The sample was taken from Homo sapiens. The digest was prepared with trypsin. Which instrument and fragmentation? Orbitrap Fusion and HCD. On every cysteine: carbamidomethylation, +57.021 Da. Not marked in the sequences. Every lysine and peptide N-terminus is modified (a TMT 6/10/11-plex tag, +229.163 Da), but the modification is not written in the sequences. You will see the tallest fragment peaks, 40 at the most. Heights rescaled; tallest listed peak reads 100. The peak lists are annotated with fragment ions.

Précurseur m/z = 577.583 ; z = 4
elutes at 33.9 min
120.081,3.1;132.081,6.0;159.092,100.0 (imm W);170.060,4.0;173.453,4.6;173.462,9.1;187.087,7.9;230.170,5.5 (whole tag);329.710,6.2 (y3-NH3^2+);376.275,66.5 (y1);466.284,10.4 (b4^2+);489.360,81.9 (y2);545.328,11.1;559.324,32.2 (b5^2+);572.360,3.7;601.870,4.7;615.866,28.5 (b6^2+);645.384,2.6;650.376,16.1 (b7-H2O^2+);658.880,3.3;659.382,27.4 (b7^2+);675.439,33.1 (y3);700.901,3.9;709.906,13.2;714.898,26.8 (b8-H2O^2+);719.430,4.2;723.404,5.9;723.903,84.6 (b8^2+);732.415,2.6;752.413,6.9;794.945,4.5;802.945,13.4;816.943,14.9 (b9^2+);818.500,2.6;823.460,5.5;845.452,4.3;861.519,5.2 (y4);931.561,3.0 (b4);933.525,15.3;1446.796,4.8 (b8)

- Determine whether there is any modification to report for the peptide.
  No modifications to list.

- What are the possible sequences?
  * KTENWLSEWWLK | 0.99